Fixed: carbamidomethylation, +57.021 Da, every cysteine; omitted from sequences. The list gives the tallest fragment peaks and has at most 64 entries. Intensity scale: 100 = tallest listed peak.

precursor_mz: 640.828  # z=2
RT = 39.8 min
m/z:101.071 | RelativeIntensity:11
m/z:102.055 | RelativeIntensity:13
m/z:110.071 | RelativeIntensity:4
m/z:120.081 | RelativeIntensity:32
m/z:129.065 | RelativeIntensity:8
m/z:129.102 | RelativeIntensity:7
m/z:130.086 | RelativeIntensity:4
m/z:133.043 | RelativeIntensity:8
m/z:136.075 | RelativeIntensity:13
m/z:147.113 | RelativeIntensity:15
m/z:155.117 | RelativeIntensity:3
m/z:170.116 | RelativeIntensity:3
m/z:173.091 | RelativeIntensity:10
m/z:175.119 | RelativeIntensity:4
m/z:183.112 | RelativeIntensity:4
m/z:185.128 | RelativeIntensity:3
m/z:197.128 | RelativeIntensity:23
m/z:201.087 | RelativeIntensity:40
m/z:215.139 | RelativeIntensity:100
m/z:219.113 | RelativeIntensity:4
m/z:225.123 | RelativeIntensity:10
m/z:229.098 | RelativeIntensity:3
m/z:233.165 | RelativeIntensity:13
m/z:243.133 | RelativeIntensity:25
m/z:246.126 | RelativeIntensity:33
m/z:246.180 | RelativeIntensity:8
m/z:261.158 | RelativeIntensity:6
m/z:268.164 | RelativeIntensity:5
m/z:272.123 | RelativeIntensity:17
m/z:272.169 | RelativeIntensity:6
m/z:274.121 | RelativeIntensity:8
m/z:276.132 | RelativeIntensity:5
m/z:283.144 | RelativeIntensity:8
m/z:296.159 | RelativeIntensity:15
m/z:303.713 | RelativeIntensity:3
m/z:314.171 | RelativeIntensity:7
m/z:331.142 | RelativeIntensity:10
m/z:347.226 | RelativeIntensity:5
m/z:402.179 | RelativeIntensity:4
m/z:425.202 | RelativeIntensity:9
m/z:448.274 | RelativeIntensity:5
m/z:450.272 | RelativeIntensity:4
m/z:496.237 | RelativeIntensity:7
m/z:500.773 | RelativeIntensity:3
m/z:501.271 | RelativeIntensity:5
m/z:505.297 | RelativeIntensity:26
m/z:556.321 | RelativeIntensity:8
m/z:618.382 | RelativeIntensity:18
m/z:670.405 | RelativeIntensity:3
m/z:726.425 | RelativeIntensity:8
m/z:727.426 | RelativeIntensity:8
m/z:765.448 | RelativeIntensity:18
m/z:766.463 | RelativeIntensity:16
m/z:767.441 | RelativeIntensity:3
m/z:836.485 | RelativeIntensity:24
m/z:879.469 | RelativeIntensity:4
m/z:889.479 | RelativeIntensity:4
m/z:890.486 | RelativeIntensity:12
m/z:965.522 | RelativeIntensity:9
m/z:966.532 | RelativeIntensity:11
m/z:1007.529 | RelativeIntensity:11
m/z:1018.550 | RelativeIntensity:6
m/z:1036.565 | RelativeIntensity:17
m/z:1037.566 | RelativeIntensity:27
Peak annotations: 246.126: a2; 120.081: Imm-F; 147.113: y1; 1007.529: y10; 331.142: b3; 246.180: y2; 133.043: a1; 274.121: b2; 129.102: y1-H2O; 402.179: b4; 450.272: y4; 879.469: y8; 130.086: y1-NH3
Proposed peptide: CLGAICGVGFVK (leaning, 80%)
Precursor neutral mass: 1279.641 Da

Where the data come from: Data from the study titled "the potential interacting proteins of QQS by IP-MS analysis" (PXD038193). Species sampled: Arabidopsis thaliana. Recorded for this sample: material: anthers; time: flower stage 12-15; genotype: QQS overexpression (35S:QQS-Flag); extract: anti-FLAG immunoprecipitation. The digesting enzyme was trypsin. Fragmentation: HCD; instrument: LTQ.